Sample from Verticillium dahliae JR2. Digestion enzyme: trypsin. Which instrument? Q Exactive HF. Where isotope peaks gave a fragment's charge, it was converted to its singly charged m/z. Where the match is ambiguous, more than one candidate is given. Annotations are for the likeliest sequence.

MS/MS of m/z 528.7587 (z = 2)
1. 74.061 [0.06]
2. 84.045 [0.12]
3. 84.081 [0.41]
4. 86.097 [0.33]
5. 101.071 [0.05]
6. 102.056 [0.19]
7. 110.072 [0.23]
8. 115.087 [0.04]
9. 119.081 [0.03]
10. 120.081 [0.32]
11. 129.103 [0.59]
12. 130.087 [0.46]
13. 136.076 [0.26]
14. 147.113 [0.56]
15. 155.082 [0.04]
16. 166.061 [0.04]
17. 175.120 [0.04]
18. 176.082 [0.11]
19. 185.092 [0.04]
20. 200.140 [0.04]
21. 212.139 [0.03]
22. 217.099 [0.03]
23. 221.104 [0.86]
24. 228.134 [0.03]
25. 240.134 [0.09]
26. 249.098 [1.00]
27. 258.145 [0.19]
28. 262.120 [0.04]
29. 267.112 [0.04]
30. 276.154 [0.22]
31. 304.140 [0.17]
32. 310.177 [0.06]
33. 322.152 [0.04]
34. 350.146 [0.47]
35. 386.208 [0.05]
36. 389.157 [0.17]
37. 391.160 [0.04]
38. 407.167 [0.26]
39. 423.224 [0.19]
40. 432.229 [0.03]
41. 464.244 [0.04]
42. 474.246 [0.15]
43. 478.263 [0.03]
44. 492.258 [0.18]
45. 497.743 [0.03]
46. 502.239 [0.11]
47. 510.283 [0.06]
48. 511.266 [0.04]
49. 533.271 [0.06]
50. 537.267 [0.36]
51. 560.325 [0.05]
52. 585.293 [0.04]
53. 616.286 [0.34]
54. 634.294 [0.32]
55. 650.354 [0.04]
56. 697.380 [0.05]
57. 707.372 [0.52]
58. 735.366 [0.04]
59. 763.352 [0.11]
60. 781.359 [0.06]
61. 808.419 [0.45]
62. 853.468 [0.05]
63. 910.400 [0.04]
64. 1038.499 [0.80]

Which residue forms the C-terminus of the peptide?
Lysine (K).

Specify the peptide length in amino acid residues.
A total of 9 residues.

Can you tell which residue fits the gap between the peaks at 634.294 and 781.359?
For a gap of 147.065, the match is phenylalanine (F), with residue mass 147.068.

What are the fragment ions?
y1 +K 147.11
y2 +E 276.15
y3 +F 423.22
y4 +N 537.27
y5 +I 650.35
y6 +G 707.37
y7 +T 808.42
b2 +(pyro)-QH 249.10
b3 +T 350.15
b4 +G 407.17
b6 +IN 634.29
b7 +F 781.36
b8 +E 910.40
y1-H2O 129.10
y1-NH3 130.09
y2-H2O 258.15
b4-H2O 389.16
b5-H2O 502.24
b6-H2O 616.29
b7-H2O 763.35
a1 84.05
a2 221.10
a3 322.15
internal IN-CO 200.14
internal IN 228.13
internal NF 262.12
internal NFE 391.16
imm T 74.06
imm K-NH3 84.08
imm L/I 86.10
imm Q 101.07
imm E 102.06
imm H 110.07
imm F 120.08

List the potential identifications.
{"(pyro)-QHTGINFEK": "99%"}

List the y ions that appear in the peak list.
y1, y2, y3, y4, y5, y6 and y7.

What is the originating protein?
ATP-dependent RNA helicase DED1 (BJF96_g1382, A0AA44WPX7), residues 176 to 184; number of other genes with the same peptide: 1.